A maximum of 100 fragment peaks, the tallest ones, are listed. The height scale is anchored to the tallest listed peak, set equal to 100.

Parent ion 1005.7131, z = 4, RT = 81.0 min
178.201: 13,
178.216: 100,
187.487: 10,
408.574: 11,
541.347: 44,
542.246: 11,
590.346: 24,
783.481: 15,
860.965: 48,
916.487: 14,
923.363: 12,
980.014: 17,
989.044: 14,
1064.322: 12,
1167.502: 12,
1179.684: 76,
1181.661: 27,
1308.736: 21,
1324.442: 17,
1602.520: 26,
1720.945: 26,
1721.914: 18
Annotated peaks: 541.347 y5; 542.246 internal PDTVE; 590.346 y10(2+); 783.481 y6; 860.965 y15(2+); 916.487 y16-NH3(2+); 980.014 y17-H2O(2+); 1179.684 y10; 1308.736 y11; 1324.442 b12; 1602.520 b14; 1720.945 y15
Proposed peptide: YDEEGGGEEDQDYDLSQLQQPDTVEPDAIK(gg)PVGIR (low, 60%)

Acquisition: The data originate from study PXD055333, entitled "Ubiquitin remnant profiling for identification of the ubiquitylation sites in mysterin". Sample from Homo sapiens. Conditions of this sample: strain: HEK293T; material: cells; extract: K-ε-GG ubiquitin remnant peptide enrichment. Digestion: trypsin. Data were collected with HCD fragmentation on Orbitrap Fusion Lumos.